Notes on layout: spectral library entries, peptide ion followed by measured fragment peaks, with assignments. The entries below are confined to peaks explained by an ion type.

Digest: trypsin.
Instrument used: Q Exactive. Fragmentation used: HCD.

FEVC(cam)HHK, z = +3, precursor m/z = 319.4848
102.055 <35> imm. E
110.071 <179> imm. H
120.080 <999> imm. F
129.102 <174> y1-H2O
130.086 <131> y1-NH3
133.042 <47> imm. C(cam)
147.112 <161> y1
249.123 <37> a2
266.159 <63> y2-H2O
275.124 <51> internal HH
277.120 <14> b2
284.170 <54> y2
291.133 <17> y4²⁺
298.095 <40> internal C(cam)H
396.182 <36> y6-H2O²⁺
435.153 <23> internal C(cam)HH
581.260 <33> y4
Est. probability: 90%

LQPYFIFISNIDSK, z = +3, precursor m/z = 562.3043
101.071 <66> imm. Q
120.081 <999> imm. F
129.102 <147> y1-H2O
130.086 <69> y1-NH3
136.075 <356> imm. Y
147.112 <115> y1
173.128 <49> internal IS-CO
201.122 <47> internal IS
202.082 <146> internal SN
233.128 <230> internal PY-CO
233.164 <191> internal FI-CO
234.145 <223> y2
242.149 <149> b2
261.123 <340> internal PY
261.158 <57> internal FI
315.164 <55> internal ISN
343.161 <57> internal NID
349.170 <111> y3
408.190 <271> internal PYF
462.249 <54> y4
521.276 <87> internal PYFI
649.337 <87> b5
663.328 <334> y6
776.410 <112> y7
923.473 <62> y8
Est. probability: 99%